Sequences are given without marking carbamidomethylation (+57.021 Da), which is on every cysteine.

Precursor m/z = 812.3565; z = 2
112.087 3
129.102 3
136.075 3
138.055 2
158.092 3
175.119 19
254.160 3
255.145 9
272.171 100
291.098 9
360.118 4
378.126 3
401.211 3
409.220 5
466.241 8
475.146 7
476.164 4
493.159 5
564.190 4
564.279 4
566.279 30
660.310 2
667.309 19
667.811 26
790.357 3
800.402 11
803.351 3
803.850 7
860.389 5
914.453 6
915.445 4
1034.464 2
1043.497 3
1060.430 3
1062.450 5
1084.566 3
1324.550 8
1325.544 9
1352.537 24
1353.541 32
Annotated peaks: y1 175.12, y2 272.17, y3 401.21, y4 564.28, y6^2 409.22, y7^2 466.24, y9^2 566.28, y11^2 667.31, b2 291.10, b3 378.13, b4 493.16, b5 564.19, b9 1060.43, b11 1352.54, y1-NH3 158.09, y2-H2O 254.16, y2-NH3 255.15, y6-NH3 800.40, y7-NH3 914.45, y8-NH3 1043.50, b3-H2O 360.12, b4-H2O 475.15, a11 1324.55, prec-H2O^2 803.35, imm R-NH3 112.09, imm Y 136.08, y11^2+i 667.81, a11+i 1325.54, b11+i 1353.54
Peptide call: (fo)-FDSDAENPRYEPR
Estimated confidence: fairly high
Modified residues: formylation on the N-terminus
Molecular formula: C69H98N20O26
Monoisotopic mass: 1622.6961 Da
Precursor mass error: +1.4 ppm
Share of listed intensity explained: 90%
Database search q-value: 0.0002
Observed mass: 1622.698 Da
Order taken from the database: F1-D2, P8-R9

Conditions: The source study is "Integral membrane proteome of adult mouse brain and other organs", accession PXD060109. The analysed material came from Mus musculus. Conditions of this sample: genotype: wild type; material: spleen; extract: integral membrane fraction (carbonate-extracted); time: adult. Digested with trypsin.